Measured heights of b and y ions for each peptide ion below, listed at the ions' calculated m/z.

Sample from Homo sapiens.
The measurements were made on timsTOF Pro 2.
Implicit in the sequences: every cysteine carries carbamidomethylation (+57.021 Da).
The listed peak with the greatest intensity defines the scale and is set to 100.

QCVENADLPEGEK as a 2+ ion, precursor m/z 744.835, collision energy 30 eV
388.165	100	b3
517.208	70	b4
559.272	75	y5
672.356	55	y6
702.288	65	b6
787.383	52	y7
972.463	60	y9
1101.506	43	y10
1200.574	43	y11
1213.515	52	b11

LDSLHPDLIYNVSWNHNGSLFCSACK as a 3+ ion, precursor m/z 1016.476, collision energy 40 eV
378.181	13	y3
465.213	22	y4
566.293	100	b5
625.243	17	y5
640.779	42	y11 2+
772.312	45	y6
952.968	19	b16 2+
1004.541	25	b9
1138.558	28	b20 2+
1241.568	12	y21 2+
1310.097	21	y22 2+

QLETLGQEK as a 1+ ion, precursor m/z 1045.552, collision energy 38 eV
242.150	91	b2
404.214	69	y3
461.235	50	y4
472.240	33	b4
574.320	100	y5
770.404	64	b7
804.410	53	y7

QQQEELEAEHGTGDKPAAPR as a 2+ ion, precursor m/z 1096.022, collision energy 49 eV
639.394	52	y6
643.268	87	b5
969.511	100	y10
1085.475	73	b9
1106.570	55	y11

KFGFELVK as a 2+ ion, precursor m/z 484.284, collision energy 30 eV
359.265	100	y3
480.261	20	b4
488.308	35	y4
609.303	31	b5
635.376	41	y5
692.398	78	y6
722.387	13	b6
839.466	26	y7

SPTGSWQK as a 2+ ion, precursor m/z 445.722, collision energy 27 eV
430.193	85	b5
461.251	57	y3
548.283	82	y4
605.304	37	y5
706.352	100	y6
803.405	60	y7

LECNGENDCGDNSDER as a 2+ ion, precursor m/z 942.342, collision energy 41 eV
517.208	57	b4
620.263	43	y5
703.272	62	b6
792.312	100	y7
1310.455	58	y11